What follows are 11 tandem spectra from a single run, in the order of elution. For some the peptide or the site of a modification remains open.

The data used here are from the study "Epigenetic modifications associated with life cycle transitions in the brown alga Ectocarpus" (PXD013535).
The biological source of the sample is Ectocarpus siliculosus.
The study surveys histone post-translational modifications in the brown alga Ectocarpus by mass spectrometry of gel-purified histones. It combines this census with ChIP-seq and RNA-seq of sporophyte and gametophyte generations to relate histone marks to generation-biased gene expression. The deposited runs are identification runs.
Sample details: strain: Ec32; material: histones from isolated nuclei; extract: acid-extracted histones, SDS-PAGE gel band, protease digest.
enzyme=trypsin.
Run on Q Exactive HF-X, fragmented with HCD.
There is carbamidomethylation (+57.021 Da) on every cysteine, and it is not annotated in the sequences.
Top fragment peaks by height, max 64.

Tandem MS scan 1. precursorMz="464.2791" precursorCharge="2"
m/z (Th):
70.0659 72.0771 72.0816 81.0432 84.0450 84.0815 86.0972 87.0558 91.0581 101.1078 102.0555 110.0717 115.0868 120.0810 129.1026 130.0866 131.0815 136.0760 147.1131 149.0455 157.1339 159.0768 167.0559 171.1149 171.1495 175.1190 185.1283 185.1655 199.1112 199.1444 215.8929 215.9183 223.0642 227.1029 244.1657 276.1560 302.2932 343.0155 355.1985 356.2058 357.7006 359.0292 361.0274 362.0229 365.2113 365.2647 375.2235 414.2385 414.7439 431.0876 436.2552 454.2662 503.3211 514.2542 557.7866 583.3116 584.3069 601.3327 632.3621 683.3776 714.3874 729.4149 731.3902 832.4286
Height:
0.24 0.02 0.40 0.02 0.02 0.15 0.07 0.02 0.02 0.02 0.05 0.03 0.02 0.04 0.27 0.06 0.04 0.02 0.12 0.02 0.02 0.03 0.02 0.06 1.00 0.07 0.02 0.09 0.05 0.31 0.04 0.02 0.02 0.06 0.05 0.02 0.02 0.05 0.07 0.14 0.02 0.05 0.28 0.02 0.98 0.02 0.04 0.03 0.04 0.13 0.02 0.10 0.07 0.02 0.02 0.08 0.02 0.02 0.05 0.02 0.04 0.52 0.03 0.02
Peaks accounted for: 147.1131 -> y1 | 276.1560 -> y2 | 375.2235 -> y3 | 503.3211 -> y4 | 632.3621 -> y5 | 729.4149 -> y6 | 365.2113 -> y6 2+ | 414.7439 -> y7 2+ | 199.1444 -> b2 | 129.1026 -> y1-H2O | 130.0866 -> y1-NH3 | 356.2058 -> y6-H2O 2+ | 171.1495 -> a2 | 227.1029 -> internal PE | 355.1985 -> internal PEK | 454.2662 -> internal VPEK | 583.3116 -> internal PEKVE | 70.0659 -> imm. P | 72.0816 -> imm. V | 84.0450 -> imm. E-H2O | 84.0815 -> imm. K-NH3 | 101.1078 -> imm. K | 102.0555 -> imm. E
ID: VVPEKVEK
Probability correct: 0.99
Modifications: none | Chemical formula: C42H74N10O13 | Mass error: -0.0 ppm | Share of listed intensity explained: 74% | Backbone bonds with an ion: 7 of 7 | Protein's organism: Ectocarpus siliculosus | Residues the ladder does not order: none

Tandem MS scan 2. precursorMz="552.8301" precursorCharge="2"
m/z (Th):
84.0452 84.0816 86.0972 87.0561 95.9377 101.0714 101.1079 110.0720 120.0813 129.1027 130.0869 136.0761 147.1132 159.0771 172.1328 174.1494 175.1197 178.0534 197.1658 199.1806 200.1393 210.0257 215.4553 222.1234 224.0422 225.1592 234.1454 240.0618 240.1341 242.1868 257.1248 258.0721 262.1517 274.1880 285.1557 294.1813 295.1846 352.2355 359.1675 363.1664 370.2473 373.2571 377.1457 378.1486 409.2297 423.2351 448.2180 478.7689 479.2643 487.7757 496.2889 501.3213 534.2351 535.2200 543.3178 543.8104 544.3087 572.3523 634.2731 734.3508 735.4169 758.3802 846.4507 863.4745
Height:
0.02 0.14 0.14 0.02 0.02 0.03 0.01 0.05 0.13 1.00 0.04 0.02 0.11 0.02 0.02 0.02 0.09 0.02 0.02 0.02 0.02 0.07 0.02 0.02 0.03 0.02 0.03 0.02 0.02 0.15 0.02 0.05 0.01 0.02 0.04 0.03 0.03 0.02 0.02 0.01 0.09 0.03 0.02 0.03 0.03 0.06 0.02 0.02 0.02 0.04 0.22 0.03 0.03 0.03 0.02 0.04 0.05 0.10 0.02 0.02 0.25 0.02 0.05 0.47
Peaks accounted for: 175.1197 -> y1 | 274.1880 -> y2 | 373.2571 -> y3 | 572.3523 -> y5 | 735.4169 -> y6 | 863.4745 -> y7 | 496.2889 -> y8 2+ | 242.1868 -> b2 | 370.2473 -> b3 | 846.4507 -> y7-NH3 | 487.7757 -> y8-NH3 2+ | 225.1592 -> b2-NH3 | 352.2355 -> b3-H2O | 363.1664 -> internal QYA | 84.0452 -> imm. Q-NH3 | 84.0816 -> imm. K-NH3 | 86.0972 -> imm. L/I | 101.0714 -> imm. Q | 101.1079 -> imm. K | 136.0761 -> imm. Y
ID: IKQYAQVVR
Probability correct: 0.99
Modifications: none | Chemical formula: C50H85N15O13 | Mass error: +0.5 ppm | Share of listed intensity explained: 45% | Backbone bonds with an ion: 7 of 8 | Protein's organism: Ectocarpus siliculosus | Residues the ladder does not order: A5-Q6

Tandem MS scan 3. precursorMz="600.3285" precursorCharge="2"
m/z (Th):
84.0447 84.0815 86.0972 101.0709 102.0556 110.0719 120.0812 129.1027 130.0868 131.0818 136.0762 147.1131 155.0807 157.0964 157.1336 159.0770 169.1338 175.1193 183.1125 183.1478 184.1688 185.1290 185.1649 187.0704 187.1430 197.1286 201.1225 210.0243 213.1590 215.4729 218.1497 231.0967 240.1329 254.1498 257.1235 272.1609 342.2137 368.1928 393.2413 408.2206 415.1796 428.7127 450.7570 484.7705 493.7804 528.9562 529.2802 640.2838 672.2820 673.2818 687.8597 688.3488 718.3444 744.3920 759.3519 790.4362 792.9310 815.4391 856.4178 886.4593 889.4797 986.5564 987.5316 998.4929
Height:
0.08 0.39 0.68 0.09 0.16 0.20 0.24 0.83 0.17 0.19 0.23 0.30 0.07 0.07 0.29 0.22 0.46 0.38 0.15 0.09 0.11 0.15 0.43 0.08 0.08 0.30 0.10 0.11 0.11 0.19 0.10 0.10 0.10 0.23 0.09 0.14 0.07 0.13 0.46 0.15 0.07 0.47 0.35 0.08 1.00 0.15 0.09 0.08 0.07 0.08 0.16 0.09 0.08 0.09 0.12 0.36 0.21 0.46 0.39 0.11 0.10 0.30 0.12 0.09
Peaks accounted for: 175.1193 -> y1 | 393.2413 -> y8 2+ | 450.7570 -> y9 2+ | 185.1290 -> b2 | 415.1796 -> b4 | 157.1336 -> a2 | 272.1609 -> a3 | 86.0972 -> imm. L/I
ID: AIDDAAAAAVRR
Probability correct: 0.90
Modifications: none | Chemical formula: C49H86N18O17 | Mass error: +0.5 ppm | Share of listed intensity explained: 19% | Backbone bonds with an ion: 4 of 11 | Protein's organism: Ectocarpus siliculosus | Residues the ladder does not order: A1-I2, A5-R11

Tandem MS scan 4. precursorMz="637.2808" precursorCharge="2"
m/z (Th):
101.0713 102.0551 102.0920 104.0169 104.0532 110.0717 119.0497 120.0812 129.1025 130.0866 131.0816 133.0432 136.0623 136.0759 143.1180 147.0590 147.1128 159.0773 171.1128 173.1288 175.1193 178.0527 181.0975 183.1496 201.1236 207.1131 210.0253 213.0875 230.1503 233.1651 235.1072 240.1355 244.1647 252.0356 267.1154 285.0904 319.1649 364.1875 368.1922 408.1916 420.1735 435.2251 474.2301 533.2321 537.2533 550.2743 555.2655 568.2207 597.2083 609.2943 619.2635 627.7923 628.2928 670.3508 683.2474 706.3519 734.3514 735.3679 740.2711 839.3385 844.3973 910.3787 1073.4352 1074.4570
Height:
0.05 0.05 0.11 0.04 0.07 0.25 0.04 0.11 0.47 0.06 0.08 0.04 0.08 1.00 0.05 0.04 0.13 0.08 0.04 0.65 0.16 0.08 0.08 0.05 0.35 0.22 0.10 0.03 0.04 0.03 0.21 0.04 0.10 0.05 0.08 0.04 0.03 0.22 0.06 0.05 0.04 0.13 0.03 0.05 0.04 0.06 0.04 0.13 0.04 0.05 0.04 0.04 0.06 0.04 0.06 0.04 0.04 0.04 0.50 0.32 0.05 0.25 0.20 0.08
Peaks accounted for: 147.1128 -> y1 | 408.1916 -> y3 | 568.2207 -> y4 | 683.2474 -> y5 | 740.2711 -> y6 | 839.3385 -> y7 | 420.1735 -> y7 2+ | 910.3787 -> y8 | 1073.4352 -> y9 | 201.1236 -> b2 | 364.1875 -> b3 | 435.2251 -> b4 | 129.1025 -> y1-H2O | 130.0866 -> y1-NH3 | 230.1503 -> y2-H2O | 173.1288 -> a2 | 143.1180 -> internal AV-CO | 171.1128 -> internal AV | 207.1131 -> internal YA-CO | 235.1072 -> internal YA | 133.0432 -> imm. C(cam) | 136.0759 -> imm. Y
ID: SIYAVGDCCTK
Probability correct: 0.99
Modifications: only the fixed ones | Chemical formula: C52H84N14O19S2 | Mass error: -0.6 ppm | Share of listed intensity explained: 65% | Backbone bonds with an ion: 8 of 10 | Protein's organism: Ectocarpus siliculosus | Residues the ladder does not order: S1-I2, C9-T10

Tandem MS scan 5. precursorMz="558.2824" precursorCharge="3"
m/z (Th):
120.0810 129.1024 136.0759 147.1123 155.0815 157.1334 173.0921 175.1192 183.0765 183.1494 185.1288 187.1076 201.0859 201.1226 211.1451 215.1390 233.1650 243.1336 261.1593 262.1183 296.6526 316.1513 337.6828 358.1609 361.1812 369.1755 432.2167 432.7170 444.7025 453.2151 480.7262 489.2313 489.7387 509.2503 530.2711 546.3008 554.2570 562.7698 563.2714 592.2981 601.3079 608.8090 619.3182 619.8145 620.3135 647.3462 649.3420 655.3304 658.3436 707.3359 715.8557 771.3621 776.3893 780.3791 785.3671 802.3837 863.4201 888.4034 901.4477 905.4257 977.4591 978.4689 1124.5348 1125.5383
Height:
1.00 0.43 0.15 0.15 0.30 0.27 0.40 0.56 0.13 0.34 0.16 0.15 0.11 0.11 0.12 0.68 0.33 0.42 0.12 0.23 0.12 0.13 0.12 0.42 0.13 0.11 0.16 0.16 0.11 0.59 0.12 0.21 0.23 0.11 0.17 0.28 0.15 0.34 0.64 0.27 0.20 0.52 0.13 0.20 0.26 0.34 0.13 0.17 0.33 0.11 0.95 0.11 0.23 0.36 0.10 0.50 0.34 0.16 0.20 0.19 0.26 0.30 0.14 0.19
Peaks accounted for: 175.1192 -> y1 | 592.2981 -> y4 | 296.6526 -> y4 2+ | 905.4257 -> y7 | 453.2151 -> y7 2+ | 608.8090 -> y10 2+ | 658.3436 -> y11 2+ | 715.8557 -> y12 2+ | 780.3791 -> y13 2+ | 243.1336 -> b2 | 358.1609 -> b3 | 655.3304 -> b6 | 888.4034 -> y7-NH3 | 444.7025 -> y7-NH3 2+ | 649.3420 -> y11-H2O 2+ | 215.1390 -> a2 | 316.1513 -> internal DVT
ID: IEDVTPIPTDCTRR
Probability correct: 0.99
Modifications: only the fixed ones | Chemical formula: C69H117N21O25S | Mass error: +0.2 ppm | Share of listed intensity explained: 36% | Backbone bonds with an ion: 8 of 13 | Protein's organism: Ectocarpus siliculosus | Residues the ladder does not order: T5-P6, P8-D10, C11-R13
Looks chimeric with: EAPIHASNVAIFNSETGKADR, 4+, precursor 557.53. Ions: 201.0859 -> b2 | 361.1812 -> y3 | 546.3008 -> y5 | 619.3182 -> b6 | 647.3462 -> y6 | 776.3893 -> y7 | 863.4201 -> y8 | 977.4591 -> y9 | 1124.5348 -> y10

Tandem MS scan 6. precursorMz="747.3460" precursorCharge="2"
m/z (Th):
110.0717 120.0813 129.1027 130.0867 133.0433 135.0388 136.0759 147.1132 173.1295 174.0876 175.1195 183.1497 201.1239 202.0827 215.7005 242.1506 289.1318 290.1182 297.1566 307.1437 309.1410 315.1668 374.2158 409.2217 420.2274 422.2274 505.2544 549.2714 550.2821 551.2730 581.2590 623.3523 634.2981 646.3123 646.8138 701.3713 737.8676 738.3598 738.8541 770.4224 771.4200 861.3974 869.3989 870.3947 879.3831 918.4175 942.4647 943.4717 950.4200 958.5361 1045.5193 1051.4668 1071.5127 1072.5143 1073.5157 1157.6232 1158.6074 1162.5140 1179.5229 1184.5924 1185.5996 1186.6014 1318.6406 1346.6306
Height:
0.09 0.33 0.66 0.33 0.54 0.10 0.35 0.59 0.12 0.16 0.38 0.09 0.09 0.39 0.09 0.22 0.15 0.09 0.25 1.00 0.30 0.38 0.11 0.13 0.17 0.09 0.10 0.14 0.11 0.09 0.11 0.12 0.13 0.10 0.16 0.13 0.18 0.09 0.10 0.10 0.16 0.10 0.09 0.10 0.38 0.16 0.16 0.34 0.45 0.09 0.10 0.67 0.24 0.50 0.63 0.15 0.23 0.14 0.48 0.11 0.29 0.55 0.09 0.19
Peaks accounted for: 175.1195 -> y1 | 374.2158 -> y3 | 505.2544 -> y4 | 634.2981 -> y5 | 879.3831 -> y7 | 950.4200 -> y8 | 1051.4668 -> y9 | 1179.5229 -> y10 | 646.8138 -> y11 2+ | 202.0827 -> b2 | 315.1668 -> b3 | 581.2590 -> y10-H2O 2+ | 297.1566 -> b3-H2O | 174.0876 -> a2
ID: NSLQTAMNEMAQR
Probability correct: 0.99
Modifications: none | Chemical formula: C58H100N20O22S2 | Mass error: +0.8 ppm | Share of listed intensity explained: 27% | Backbone bonds with an ion: 9 of 12 | Protein's organism: Ectocarpus siliculosus | Residues the ladder does not order: N1-S2, M7-N8, A11-Q12

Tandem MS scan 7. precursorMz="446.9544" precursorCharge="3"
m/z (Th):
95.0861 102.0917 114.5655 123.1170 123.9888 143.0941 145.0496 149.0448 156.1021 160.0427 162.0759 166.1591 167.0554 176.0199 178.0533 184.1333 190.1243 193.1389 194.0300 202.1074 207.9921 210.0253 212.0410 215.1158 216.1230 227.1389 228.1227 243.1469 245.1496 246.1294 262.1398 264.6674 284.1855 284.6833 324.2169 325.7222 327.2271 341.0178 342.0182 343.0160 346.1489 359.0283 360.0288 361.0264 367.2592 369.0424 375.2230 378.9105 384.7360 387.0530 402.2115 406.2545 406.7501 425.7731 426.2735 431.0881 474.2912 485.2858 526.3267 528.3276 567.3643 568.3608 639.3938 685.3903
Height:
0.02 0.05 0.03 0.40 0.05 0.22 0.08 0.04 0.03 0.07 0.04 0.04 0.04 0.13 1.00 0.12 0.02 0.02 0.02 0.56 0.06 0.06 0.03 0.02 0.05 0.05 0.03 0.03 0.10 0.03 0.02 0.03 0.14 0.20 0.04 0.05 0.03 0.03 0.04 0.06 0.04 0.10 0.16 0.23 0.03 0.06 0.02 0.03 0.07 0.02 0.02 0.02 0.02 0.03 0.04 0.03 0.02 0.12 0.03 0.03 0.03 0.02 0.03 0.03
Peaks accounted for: 262.1398 -> y2 | 375.2230 -> y3 | 474.2912 -> y4 | 568.3608 -> b5 | 284.6833 -> b5 2+ | 639.3938 -> b6
ID: VRQIAALLVLDK
Probability correct: 0.90
Modifications: none | Chemical formula: C61H111N17O16 | Mass error: +1.4 ppm | Share of listed intensity explained: 6% | Backbone bonds with an ion: 5 of 11 | Protein's organism: Ectocarpus siliculosus | Residues the ladder does not order: V1-A5, D11-K12

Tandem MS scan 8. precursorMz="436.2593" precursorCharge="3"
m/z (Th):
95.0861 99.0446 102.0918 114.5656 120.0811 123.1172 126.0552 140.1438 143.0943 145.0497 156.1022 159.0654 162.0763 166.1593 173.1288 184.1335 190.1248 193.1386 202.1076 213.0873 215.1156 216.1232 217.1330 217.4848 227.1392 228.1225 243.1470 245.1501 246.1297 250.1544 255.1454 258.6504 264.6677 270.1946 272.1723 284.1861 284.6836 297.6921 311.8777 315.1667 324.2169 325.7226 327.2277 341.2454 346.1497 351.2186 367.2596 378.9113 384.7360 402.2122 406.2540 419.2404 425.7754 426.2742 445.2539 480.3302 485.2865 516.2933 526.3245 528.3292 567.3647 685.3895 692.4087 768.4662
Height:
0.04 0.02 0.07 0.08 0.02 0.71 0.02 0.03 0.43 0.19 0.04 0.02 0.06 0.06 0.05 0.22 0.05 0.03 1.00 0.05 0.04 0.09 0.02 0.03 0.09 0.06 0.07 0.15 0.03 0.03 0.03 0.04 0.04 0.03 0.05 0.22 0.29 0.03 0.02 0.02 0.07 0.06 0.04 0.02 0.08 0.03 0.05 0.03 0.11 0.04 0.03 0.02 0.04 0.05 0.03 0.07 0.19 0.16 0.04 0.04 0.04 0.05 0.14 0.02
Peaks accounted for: 272.1723 -> y2 | 419.2404 -> y3 | 516.2933 -> y4 | 258.6504 -> y4 2+ | 270.1946 -> b2 | 480.3302 -> b4 | 692.4087 -> b6 | 255.1454 -> y2-NH3 | 402.2122 -> y3-NH3 | 120.0811 -> imm. F
ID: RLPLPDVPFPR
Probability correct: 0.90
Modifications: none | Chemical formula: C62H99N17O14 | Mass error: +0.3 ppm | Share of listed intensity explained: 10% | Backbone bonds with an ion: 6 of 10 | Protein's organism: Ectocarpus siliculosus | Residues the ladder does not order: R1-L2, P3-L4, P5-D6, P10-R11

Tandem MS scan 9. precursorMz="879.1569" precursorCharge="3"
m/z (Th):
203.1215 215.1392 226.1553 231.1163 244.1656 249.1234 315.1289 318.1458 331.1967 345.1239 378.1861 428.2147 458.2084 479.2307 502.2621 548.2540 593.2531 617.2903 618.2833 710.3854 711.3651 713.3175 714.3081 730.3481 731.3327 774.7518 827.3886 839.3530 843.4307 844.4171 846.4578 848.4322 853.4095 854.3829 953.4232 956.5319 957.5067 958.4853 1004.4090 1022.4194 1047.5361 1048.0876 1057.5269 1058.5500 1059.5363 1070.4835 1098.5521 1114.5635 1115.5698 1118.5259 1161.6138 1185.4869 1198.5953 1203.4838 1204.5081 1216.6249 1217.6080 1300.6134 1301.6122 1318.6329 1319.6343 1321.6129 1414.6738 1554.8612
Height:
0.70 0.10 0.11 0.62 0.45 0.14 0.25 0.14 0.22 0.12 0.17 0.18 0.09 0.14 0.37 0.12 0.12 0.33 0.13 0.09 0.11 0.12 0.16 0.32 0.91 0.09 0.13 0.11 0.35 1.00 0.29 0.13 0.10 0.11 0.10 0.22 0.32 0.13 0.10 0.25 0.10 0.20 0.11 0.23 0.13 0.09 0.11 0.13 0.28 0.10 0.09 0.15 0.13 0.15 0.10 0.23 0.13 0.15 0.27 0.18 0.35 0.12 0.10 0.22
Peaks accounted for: 710.3854 -> y6 | 1554.8612 -> y14 | 1048.0876 -> y19 2+ | 315.1289 -> b3 | 428.2147 -> b4 | 1161.6138 -> b11-NH3
ID: ANELIAINNKPAALELLHSVFTTR
Probability correct: 0.60

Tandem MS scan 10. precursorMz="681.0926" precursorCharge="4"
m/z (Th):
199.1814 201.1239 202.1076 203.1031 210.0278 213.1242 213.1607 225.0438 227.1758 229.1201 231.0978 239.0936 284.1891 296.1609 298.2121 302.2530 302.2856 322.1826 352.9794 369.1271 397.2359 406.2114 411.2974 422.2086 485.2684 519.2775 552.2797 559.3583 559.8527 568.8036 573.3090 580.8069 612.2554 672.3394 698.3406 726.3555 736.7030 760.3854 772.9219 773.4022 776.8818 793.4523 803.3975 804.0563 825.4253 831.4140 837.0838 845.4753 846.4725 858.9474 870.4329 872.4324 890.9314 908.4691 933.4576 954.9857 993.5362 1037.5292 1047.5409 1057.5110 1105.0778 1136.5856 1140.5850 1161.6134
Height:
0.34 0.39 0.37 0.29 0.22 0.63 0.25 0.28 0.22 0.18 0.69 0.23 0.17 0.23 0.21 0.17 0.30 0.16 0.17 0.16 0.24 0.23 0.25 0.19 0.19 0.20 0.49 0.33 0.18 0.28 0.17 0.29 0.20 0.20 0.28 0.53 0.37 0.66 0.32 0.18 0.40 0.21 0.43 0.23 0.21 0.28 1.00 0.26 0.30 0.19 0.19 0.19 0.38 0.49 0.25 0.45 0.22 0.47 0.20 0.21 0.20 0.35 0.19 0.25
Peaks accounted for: 322.1826 -> y2 | 552.2797 -> y4 | 793.4523 -> y6 | 397.2359 -> y6 2+ | 908.4691 -> y7 | 1037.5292 -> y8 | 1136.5856 -> y9 | 568.8036 -> y9 2+ | 726.3555 -> y12 2+ | 776.8818 -> y13 2+ | 890.9314 -> y15 2+ | 954.9857 -> y16 2+ | 736.7030 -> y19 3+ | 760.3854 -> y20 3+ | 803.3975 -> y21 3+ | 837.0838 -> y22 3+ | 213.1242 -> b2 | 406.2114 -> y3-NH3 | 296.1609 -> b3-H2O | 201.1239 -> internal VT | 203.1031 -> internal TE-CO | 229.1201 -> internal DL | 231.0978 -> internal TE
ID: (+42.01)-AVTEADAIKDLTGEEVEDLKETFR
Probability correct: 0.99
Modifications: acetylation on the N-terminus | Chemical formula: C117H189N29O45 | Mass error: +0.8 ppm | Share of listed intensity explained: 50% | Backbone bonds with an ion: 14 of 23 | Protein's organism: Ectocarpus siliculosus | Residues the ladder does not order: A1-V2, D6-I8, D10-L11, G13-E15, L19-K20, E21-T22, F23-R24

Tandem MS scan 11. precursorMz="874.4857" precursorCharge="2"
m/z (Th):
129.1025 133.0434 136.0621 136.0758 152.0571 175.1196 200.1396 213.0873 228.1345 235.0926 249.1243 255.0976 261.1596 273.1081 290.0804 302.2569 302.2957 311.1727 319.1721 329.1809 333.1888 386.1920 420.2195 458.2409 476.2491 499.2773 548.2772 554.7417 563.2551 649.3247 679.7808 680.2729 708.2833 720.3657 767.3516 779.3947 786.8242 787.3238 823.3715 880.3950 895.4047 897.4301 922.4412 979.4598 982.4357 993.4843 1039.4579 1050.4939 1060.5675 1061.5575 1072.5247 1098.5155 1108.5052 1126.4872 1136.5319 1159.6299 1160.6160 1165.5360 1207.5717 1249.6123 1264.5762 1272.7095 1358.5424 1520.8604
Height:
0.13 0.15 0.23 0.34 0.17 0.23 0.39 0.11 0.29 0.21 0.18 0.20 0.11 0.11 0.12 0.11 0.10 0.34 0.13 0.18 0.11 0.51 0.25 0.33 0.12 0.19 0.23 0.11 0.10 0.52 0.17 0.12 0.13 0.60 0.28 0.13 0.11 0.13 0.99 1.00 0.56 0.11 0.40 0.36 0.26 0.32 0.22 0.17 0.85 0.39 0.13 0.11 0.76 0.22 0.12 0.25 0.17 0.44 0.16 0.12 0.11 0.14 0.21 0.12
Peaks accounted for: 779.3947 -> y6 | 1060.5675 -> y9 | 1159.6299 -> y10 | 1272.7095 -> y11 | 228.1345 -> b2 | 329.1809 -> b3 | 476.2491 -> b4 | 129.1025 -> y1-H2O | 311.1727 -> b3-H2O | 458.2409 -> b4-H2O | 200.1396 -> a2
ID: NITFIVPAIEENLFK
Probability correct: 0.90
Modifications: none | Chemical formula: C83H130N18O23 | Mass error: +0.7 ppm | Share of listed intensity explained: 19% | Backbone bonds with an ion: 6 of 14 | Protein's organism: Ectocarpus siliculosus | Residues the ladder does not order: N1-I2, P7-I9, E10-K15